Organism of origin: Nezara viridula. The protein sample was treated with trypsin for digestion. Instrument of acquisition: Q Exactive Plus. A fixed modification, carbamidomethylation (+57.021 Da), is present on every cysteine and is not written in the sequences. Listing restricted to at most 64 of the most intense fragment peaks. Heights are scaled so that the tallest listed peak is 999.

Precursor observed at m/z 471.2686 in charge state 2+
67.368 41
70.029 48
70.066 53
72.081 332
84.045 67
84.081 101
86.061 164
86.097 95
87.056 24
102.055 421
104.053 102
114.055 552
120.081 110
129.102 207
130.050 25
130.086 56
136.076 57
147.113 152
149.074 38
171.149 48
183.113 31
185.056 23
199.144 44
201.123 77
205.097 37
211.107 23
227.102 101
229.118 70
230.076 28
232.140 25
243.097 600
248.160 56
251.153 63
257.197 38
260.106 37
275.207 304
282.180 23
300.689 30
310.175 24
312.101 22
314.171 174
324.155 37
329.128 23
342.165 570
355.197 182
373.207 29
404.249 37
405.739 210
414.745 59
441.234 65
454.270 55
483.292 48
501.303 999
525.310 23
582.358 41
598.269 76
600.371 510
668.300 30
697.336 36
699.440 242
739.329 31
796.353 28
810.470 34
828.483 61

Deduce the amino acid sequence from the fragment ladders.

The 2+ precursor at m/z 471.2686 corresponds to a neutral mass of 940.523 Da.

y-ion series, C-terminus onward, starting at 19.018 (water plus a proton):
y1 147.113: +128.095 = K
y2 275.207: +128.094 = K
y3 404.249: +129.042 = E
y4 501.303: +97.054 = P
y5 600.371: +99.068 = V
y6 699.440: +99.069 = V
y7 828.483: +129.043 = E
Gap from the last y ion to MH+: 113.05 = A with the terminal +42.01

b ions, from the N-terminus, starting at a proton (1.007):
b1 114.055: +113.048 = A with the terminal +42.01
b2 243.097: +129.042 = E
b3 342.165: +99.068 = V
b4 441.234: +99.069 = V

The matched peptide is (ac)-AEVVPEKK, calculated mass 940.523 Da.

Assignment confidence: 99%
Fragment ions:
immonium P 70.07
immonium V 72.08
immonium E-H2O 84.05
immonium K-NH3 84.08
a1+ 86.06
immonium E 102.06
b1+ 114.06
y1-H2O+ 129.10
y1-NH3+ 130.09
y1+ 147.11
int. VV-CO 171.15
int. VV 199.14
int. EV-CO 201.12
int. EV-H2O 211.11
int. PE 227.10
int. EV 229.12
b2+ 243.10
y4++ 251.15
y2-H2O+ 257.20
y2+ 275.21
y5++ 300.69
a3+ 314.17
b3-H2O+ 324.16
b3+ 342.17
int. PEK 355.20
y3+ 404.25
y7-H2O++ 405.74
y7++ 414.75
b4+ 441.23
y4-H2O+ 483.29
y4+ 501.30
y5-H2O+ 582.36
y5+ 600.37
y6+ 699.44
y7-H2O+ 810.47
y7+ 828.48